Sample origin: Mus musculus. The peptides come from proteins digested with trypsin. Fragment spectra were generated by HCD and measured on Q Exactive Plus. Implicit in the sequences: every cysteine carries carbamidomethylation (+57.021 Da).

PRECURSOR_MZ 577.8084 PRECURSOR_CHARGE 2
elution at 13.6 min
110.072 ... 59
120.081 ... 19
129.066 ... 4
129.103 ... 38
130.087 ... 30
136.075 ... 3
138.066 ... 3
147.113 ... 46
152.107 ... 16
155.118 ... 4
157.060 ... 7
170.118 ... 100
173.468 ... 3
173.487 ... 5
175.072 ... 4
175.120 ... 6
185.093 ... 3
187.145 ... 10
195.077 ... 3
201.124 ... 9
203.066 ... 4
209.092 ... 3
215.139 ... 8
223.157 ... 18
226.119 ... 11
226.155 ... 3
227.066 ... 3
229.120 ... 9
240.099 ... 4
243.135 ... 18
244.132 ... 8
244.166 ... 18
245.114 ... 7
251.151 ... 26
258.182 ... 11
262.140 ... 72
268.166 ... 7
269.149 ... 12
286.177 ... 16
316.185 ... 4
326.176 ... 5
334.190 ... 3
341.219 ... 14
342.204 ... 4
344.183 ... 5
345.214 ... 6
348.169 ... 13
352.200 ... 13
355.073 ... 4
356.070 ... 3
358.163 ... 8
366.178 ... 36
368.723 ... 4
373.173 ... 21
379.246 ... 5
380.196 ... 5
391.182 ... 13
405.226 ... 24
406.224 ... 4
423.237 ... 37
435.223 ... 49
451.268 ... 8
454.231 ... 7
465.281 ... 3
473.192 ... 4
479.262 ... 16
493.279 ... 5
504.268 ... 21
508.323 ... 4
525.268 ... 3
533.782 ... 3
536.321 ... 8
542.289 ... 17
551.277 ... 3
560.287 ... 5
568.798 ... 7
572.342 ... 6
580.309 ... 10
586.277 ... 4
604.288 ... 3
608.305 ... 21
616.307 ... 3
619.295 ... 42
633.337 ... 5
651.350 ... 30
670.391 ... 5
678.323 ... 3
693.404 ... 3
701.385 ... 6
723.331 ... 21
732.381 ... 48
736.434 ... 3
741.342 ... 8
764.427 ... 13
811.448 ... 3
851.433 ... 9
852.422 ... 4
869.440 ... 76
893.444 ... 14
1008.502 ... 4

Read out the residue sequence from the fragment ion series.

The precursor m/z of 577.8084 at charge 2+ translates to a neutral mass of 1153.602 Da.

Series: y; read from: C-terminus; start: water plus a proton (19.018):
y1 147.113: +128.095 = K
y2 262.140: +115.027 = D
y3 391.182: +129.042 = E
y4 504.268: +113.086 = L/I
y5 619.295: +115.027 = D
y6 732.381: +113.086 = L/I
y7 869.440: +137.059 = H
From: last y ion; to: whole peptide (MH+); difference: 285.17 = an open gap

The b series goes from the N-terminus, and its starting value is a proton (1.007):
b? 286.177: +285.170 = an open gap
b? 423.237: +137.060 = H
b? 536.321: +113.084 = L/I
b? 651.350: +115.029 = D
b? 764.427: +113.077 = L/I
b? 1008.502: +244.075 = maybe D + E, or M(+15.99) + P; order not shown
Spacing between the final b ion and MH+ minus water: 128.10 = K

Reading, N- to C-terminus: [gap 285.170]HLDLEDK (unresolved stretches are given as masses). I and L are not distinguished.

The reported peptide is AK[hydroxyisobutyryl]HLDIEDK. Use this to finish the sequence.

The gap of 285.170 is AK[hydroxyisobutyryl], calculated 285.169.
Total: 1153.598 Da calculated, 1153.602 Da from the precursor.

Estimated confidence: fairly high, 90%
Peaks accounted for: 147.113: y1+ +K, 262.140: y2+ +D, 391.182: y3+ +E, 504.268: y4+ +I, 619.295: y5+ +D, 732.381: y6+ +L, 869.440: y7+ +H, 435.223: y7++, 542.289: y8++ +K[hydroxyisobutyryl], 286.177: b2+ +AK[hydroxyisobutyryl], 423.237: b3+ +H, 536.321: b4+ +L, 651.350: b5+ +D, 326.176: b5++, 764.427: b6+ +I, 1008.502: b8+ +ED, 129.103: y1-H2O+, 130.087: y1-NH3+, 244.132: y2-H2O+, 245.114: y2-NH3+, 373.173: y3-H2O+, 851.433: y7-H2O+, 533.782: y8-NH3++, 268.166: b2-H2O+, 269.149: b2-NH3+, 405.226: b3-H2O+, 633.337: b5-H2O+, 258.182: a2+, 508.323: a4+, 736.434: a6+, 568.798: prec-H2O++, 201.124: int(LD-CO), 215.139: int(IE-CO), 223.157: int(HL-CO), 229.120: int(LD), 243.135: int(IE), 251.151: int(HL), 342.204: int(LDI), 352.200: int(K[hydroxyisobutyryl]H), 358.163: int(DIE), 366.178: int(HLD), 465.281: int(K[hydroxyisobutyryl]HL), 473.192: int(DIED), 479.262: int(HLDI), 580.309: int(K[hydroxyisobutyryl]HLD), 110.072: imm(H)